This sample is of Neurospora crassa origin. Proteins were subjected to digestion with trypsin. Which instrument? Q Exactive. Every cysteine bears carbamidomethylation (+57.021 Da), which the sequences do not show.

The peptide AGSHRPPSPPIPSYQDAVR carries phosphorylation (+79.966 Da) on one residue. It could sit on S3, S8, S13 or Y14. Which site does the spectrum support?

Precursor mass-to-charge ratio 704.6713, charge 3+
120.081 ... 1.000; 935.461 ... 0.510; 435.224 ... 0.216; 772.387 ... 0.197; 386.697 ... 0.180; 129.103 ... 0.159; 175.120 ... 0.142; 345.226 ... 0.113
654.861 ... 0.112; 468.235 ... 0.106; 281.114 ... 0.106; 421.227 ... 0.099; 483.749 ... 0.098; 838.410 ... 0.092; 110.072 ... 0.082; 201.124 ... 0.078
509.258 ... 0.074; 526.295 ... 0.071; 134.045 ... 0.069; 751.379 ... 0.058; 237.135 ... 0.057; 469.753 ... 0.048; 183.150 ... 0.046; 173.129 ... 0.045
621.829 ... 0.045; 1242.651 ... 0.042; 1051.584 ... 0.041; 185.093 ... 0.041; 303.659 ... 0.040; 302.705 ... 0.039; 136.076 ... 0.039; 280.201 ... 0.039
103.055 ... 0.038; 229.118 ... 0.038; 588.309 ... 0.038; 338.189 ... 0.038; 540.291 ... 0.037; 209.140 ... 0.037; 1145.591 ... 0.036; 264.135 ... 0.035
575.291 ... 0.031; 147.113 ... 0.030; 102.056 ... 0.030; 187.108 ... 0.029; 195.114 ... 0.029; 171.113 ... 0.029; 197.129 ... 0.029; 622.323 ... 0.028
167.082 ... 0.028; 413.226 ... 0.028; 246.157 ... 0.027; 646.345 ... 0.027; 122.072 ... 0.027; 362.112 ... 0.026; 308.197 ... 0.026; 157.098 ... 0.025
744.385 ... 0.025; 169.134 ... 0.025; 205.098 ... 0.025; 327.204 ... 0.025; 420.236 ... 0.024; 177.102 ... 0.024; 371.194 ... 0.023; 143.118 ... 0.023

Checked against b6^2 at 303.659 and b5 at 509.258: S8 fits, no fit for S3. Ion evidence (y8^2 at 468.235, y7 at 838.410 and y8 at 935.461) fits S8, not S13. The assignment to S8 agrees with y8^2 at 468.235, y7 at 838.410 and y8 at 935.461, while the assignment to Y14 does not. AGSHRPPS(ph)PPIPSYQDAVR, with S8 as the site.

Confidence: 99%
Ions assigned: y1 175.120 | y3 345.226 | y5 588.309 | y6 751.379 | y7 838.410 | y8 935.461 | y8^2 468.235 | y10 1145.591 | y11 1242.651 | y11^2 621.829 | b5 509.258 | b6^2 303.659 | b8-98 772.387 | b8-98^2 386.697 | b9-98^2 435.224 | b10-98^2 483.749 | b11-98^2 540.291 | internal AV-28 143.118 | internal PS-28 157.098 | internal PS-18 167.082 | internal AV 171.113 | internal PS 185.093 | internal PP 195.114 | internal PPI 308.197 | internal PPS(ph) 362.112 | immonium H 110.072 | immonium Y 136.076